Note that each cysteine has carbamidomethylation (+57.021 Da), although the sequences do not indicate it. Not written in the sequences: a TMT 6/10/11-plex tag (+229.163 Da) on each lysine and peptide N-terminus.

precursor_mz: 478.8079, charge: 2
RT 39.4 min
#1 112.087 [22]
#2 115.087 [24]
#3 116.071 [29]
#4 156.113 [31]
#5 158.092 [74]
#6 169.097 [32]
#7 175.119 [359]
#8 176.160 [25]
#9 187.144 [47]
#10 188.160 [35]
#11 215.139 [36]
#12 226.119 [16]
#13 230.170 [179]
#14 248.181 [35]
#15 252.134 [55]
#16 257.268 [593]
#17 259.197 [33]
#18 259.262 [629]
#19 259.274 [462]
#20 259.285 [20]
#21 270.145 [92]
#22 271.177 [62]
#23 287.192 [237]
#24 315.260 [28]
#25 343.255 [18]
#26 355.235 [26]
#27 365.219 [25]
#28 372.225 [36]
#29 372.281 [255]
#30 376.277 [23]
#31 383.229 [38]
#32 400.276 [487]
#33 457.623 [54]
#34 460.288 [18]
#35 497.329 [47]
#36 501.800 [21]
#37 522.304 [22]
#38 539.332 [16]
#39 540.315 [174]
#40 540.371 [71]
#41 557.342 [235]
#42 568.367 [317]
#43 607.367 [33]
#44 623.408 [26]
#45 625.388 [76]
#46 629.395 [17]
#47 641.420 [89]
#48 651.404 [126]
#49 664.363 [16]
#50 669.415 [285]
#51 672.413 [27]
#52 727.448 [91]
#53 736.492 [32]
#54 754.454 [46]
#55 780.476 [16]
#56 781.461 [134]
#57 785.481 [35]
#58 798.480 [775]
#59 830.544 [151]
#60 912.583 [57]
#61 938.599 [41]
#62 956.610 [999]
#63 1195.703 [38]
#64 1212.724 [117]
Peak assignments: y1 175.119; y4 460.288; y5 557.342; b1 287.192; b2 400.276; b3 497.329; b4 568.367; b5 669.415; y1-NH3 158.092; y2-NH3 271.177; y3-NH3 372.225; y5-H2O 539.332; y5-NH3 540.315; b5-H2O 651.404; a1 259.197; a2 372.281; a4 540.371; a5 641.420; precursor 956.610; internal PAT-H2O 252.134; internal PAT 270.145; internal IPAT 383.229; immonium R-NH3 112.087; cleaved tag 230.170
Candidate sequences: {"GIPATLR": 0.99}
PTMs: only the fixed ones | Molecular formula: C40[13C]4H78N11[15N]O11 | Theoretical neutral mass: 955.6018 Da | Bond coverage: 6 of 6 | Protein match: Vegetative catalase (katA, P26901) | Measured neutral mass: 955.601 Da | Stretches of unproven order: none

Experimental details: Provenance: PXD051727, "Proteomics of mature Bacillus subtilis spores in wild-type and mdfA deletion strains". The specimen is from Bacillus subtilis PY79. Conditions of this sample: strain: PY79; material: mature spores; extract: high pH reversed-phase peptide fraction; fraction: 6. The enzyme used for digestion was trypsin. Spectra from Orbitrap Fusion.